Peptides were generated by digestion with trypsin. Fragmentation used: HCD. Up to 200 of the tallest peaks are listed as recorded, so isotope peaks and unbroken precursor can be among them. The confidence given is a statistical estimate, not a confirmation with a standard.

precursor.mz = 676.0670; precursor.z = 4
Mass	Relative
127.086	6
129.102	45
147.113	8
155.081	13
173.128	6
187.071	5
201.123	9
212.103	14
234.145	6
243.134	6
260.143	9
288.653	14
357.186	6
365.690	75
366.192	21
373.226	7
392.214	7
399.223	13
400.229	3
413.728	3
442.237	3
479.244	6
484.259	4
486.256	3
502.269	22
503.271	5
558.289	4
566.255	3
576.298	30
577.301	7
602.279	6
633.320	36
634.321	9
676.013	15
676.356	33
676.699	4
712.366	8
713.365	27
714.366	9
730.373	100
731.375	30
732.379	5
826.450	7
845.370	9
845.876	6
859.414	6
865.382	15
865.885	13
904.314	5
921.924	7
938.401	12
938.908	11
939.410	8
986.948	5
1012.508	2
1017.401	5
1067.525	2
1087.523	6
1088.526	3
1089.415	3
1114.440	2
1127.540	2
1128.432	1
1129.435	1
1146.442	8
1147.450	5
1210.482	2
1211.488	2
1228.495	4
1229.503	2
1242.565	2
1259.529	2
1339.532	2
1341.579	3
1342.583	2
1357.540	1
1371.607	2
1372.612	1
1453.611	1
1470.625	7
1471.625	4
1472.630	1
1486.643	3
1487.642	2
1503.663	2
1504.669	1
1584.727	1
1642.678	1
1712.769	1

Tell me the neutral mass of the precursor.
Neutral mass = 4 × (m/z − 1.00728) = 2700.239 Da.

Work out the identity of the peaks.
147.113: y1, 234.145: y2, 392.214: y4, 479.244: y5, 576.298: y6, 288.653: y6 2+, 633.320: y7, 730.373: y8, 365.690: y8 2+, 859.414: y9, 1087.523: y11, 845.370: y16 2+, 938.401: y18 2+, 260.143: b2, 373.226: b3, 502.269: b4, 713.365: b6, 357.186: b6 2+, 826.450: b7, 413.728: b7 2+, 442.237: b8 2+, 1012.508: b9, 1127.540: b10, 1242.565: b11, 1371.607: b12, 1486.643: b13, 865.382: b15 2+, 921.924: b16 2+, 129.102: y1-H2O, 558.289: y6-H2O, 712.366: y8-H2O, 484.259: b4-H2O, 127.086: internal PG-CO, 155.081: internal PG, 187.071: internal GE, 212.103: internal PN, 243.134: internal LE, 486.256: internal KDLE, 366.192: y8 2+ isotope, 503.271: b4 isotope, 577.301: y6 isotope, 634.321: y7 isotope, 714.366: b6 isotope, 731.375: y8 isotope, 732.379: y8 2nd isotope, 845.876: y16 2+ isotope, 865.885: b15 2+ isotope, 938.908: y18 2+ isotope, 939.410: y18 2+ 2nd isotope, 1088.526: y11 isotope, 1372.612: b12 isotope, 1487.642: b13 isotope

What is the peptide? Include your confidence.
MKLEPNLGEDDEDKDLEPGPSGTSK
Probability correct: 99%
Next best: none

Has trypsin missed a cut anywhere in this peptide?
No cut occurred after K2 and K14, so the count is 2.

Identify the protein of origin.
Symplekin (SYMPK, Q92797), residues 360 to 384.